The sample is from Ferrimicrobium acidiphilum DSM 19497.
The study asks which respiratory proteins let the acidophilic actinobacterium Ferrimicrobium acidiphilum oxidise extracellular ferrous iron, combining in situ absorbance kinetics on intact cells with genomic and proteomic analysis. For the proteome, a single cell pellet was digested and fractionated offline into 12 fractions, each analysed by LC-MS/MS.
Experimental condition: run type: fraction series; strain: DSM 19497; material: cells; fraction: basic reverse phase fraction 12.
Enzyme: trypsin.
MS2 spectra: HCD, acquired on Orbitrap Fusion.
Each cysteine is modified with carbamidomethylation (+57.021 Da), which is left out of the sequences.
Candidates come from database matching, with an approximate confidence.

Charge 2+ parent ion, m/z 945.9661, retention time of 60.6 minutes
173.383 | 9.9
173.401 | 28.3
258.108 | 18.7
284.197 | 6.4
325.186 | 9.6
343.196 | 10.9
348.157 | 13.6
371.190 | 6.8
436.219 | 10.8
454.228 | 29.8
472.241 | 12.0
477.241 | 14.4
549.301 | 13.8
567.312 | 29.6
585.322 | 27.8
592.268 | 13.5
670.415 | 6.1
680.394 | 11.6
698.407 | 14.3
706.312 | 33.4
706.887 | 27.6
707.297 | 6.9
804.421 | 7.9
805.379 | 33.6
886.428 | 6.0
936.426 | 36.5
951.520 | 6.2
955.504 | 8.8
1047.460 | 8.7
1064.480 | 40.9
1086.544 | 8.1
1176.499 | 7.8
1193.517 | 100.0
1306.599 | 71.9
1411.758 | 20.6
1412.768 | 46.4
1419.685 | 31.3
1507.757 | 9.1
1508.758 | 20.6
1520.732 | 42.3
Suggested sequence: EGAITLIEQMVNDSQSR, probability 99%
PTMs: none
Chemical formula: C77H131N23O30S
Calculated monoisotopic mass: 1889.9153 Da
Explained intensity: 72%
Backbone bonds with an ion: 11 of 16
Source protein: Cell wall synthesis protein Wag31 (FEAC_18950, A0A0D8FTG4)
Protein's organism: Ferrimicrobium acidiphilum
What each peak is: b3 258.108; a4 343.196; b4 371.190; b5-H2O 454.228; b5 472.241; y4 477.241; b6-H2O 567.312; b6 585.322; y5 592.268; a7 670.415; b7-H2O 680.394; b7 698.407; y6 706.312; y7 805.379; y8 936.426; b9 955.504; y9-NH3 1047.460; y9 1064.480; b10 1086.544; y10-NH3 1176.499; y10 1193.517; y11 1306.599; y12 1419.685; y13 1520.732